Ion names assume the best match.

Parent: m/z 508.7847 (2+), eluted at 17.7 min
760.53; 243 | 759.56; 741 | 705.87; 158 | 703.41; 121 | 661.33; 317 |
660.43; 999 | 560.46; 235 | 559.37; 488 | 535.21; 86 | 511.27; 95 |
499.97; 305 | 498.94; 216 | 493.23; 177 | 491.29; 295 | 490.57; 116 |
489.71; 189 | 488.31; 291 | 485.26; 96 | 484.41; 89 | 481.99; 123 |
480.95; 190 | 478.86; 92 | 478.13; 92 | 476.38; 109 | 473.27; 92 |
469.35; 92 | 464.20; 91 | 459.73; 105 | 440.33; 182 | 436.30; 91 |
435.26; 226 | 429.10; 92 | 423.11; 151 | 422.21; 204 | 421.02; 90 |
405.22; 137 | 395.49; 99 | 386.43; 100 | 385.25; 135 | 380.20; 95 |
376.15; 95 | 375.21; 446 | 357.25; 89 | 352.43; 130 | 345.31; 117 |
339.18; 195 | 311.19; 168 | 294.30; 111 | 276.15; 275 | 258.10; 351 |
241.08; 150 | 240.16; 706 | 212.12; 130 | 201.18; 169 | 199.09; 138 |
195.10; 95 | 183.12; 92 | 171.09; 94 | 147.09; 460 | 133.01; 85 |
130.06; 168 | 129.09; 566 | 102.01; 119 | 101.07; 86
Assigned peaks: 147.09 [y1]; 276.15 [y2]; 375.21 [y3]; 488.31 [y4]; 559.37 [y5]; 660.43 [y6]; 759.56 [y7]; 380.20 [y7++]; 258.10 [b2]; 129.09 [y1-H2O]; 240.16 [b2-H2O]; 339.18 [b3-H2O]; 511.27 [b5-H2O]; 102.01 [a1]; 357.25 [b3 or y3-H2O]; 499.97 [p-H2O++]; 376.15 [y3 M+1]; 560.46 [y5 M+1]; 661.33 [y6 M+1]; 760.53 [y7 M+1]
Sequence: EQVTAIVEK 0.99
Modified residues: none
Calculated monoisotopic mass: 1015.5550 Da
Bonds covered: 7 of 8
Taxon: Ruminiclostridium cellulolyticum
Peptide ends: one end was not made by the enzyme

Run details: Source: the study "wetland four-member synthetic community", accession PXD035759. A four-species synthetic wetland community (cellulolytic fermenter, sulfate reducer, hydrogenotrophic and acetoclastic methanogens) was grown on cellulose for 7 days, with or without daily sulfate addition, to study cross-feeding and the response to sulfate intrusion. Sample details: organism: Ruminiclostridium cellulolyticum + Desulfovibrio vulgaris + Methanospirillum hungatei + Methanosaeta concilii; strain: H10 + Hildenborough + JF-1 + GP6; material: cells (quad-culture cell pellet); medium: modified VM medium with 10 g/L cellulose. The peptides result from digestion with trypsin. Acquisition: HCD on LTQ Orbitrap Elite. Fragment tolerance: 0.5 m/z.